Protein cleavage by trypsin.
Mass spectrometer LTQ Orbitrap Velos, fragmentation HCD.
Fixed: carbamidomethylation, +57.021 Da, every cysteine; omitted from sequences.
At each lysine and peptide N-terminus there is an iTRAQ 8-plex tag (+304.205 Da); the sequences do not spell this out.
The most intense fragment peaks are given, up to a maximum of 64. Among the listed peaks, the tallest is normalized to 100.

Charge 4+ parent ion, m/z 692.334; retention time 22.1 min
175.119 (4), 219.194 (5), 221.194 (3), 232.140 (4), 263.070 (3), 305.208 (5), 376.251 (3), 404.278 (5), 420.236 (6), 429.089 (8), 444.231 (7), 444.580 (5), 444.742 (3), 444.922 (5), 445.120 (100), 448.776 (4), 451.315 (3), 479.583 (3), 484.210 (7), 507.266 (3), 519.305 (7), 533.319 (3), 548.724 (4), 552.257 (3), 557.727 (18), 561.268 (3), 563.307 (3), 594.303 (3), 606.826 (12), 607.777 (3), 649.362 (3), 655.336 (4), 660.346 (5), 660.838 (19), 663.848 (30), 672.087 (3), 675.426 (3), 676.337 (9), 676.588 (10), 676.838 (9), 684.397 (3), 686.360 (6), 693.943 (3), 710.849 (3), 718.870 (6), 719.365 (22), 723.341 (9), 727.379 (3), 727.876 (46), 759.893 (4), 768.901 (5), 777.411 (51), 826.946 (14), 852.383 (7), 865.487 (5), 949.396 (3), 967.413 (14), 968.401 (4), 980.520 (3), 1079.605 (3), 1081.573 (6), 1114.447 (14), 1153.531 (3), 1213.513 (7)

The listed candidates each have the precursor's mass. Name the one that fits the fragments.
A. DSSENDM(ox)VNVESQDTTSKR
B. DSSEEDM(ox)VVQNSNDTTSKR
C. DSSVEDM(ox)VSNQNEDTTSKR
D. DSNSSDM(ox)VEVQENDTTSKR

B
Matching the b and y ions to the spectrum gives 7 for A, 16 for B, 5 for C and 5 for D.

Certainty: high
Peak labels: 777.41 [y11(2+)], 727.88 [y10(2+)], 663.85 [y9(2+)], 719.37 [y10-NH3(2+)], 967.41 [b6], 826.95 [y12(2+)], 1114.45 [b7], 606.83 [y8(2+)], 676.59 [precursor-CH4SO(4+)+i], 676.84 [precursor-CH4SO(4+)+2i], 723.34 [b4], 676.34 [precursor-CH4SO(4+)], 1213.51 [b8], 852.38 [b5], 718.87 [y10-H2O(2+)], 420.24 [b1], 768.90 [y11-NH3(2+)], 305.21 [tag ion], 968.40 [b6+i], 175.12 [y1], 448.78 [y5(2+)], 655.34 [y9-NH3(2+)], 507.27 [b2], 263.07 [DM(ox) internal], 563.31 [y7(2+)], 594.30 [b3], 949.40 [b6-H2O]